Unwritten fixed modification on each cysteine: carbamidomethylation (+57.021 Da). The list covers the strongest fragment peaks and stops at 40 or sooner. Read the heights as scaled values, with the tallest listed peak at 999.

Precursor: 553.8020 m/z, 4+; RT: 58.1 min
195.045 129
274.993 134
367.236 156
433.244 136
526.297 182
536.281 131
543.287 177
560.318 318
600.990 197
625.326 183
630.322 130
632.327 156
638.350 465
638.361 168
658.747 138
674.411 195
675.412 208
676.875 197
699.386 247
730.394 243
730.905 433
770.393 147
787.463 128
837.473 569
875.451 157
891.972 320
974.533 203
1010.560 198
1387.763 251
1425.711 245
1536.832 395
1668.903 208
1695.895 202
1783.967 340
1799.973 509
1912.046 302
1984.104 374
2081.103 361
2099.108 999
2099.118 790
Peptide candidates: {"IDAINNLKDLQHYLLEATK": "fairly high, 90%"}
Molecular formula: C99H162N26O31
Theoretical neutral mass: 2211.1899 Da
Precursor mass error: -5.0 ppm
Explained intensity: 41%
Bond coverage: 7 of 18
Source protein: M13 family peptidase (D1632_14280, A0A3M7LC85)
Position in protein: 150-168
Neutral mass: 2211.179 Da
Peaks accounted for:
195.045 129 none
274.993 134 none
367.236 156 none
433.244 136 b(8)-NH3 2+
526.297 182 none
536.281 131 none
543.287 177 y(9)-NH3 2+
560.318 318 none
600.990 197 none
625.326 183 none
630.322 130 none
632.327 156 none
638.350 465 y(16) 3+
638.361 168 none
658.747 138 none
674.411 195 y(6)
675.412 208 none
676.875 197 none
699.386 247 none
730.394 243 none
730.905 433 none
770.393 147 none
787.463 128 none
837.473 569 y(7)
875.451 157 none
891.972 320 y(15)-NH3 2+
974.533 203 y(8)
1010.560 198 none
1387.763 251 none
1425.711 245 none
1536.832 395 none
1668.903 208 y(14)-NH3
1695.895 202 none
1783.967 340 none
1799.973 509 y(15)
1912.046 302 none
1984.104 374 y(17)
2081.103 361 y(18)-H2O
2099.108 999 y(18)
2099.118 790 none

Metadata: The sample was sourced from Chryseobacterium nematophagum. Sample conditions: material: culture supernatant (secreted proteins); time: overnight culture; extract: TCA precipitation. Proteins were subjected to digestion with trypsin. Run on timsTOF HT.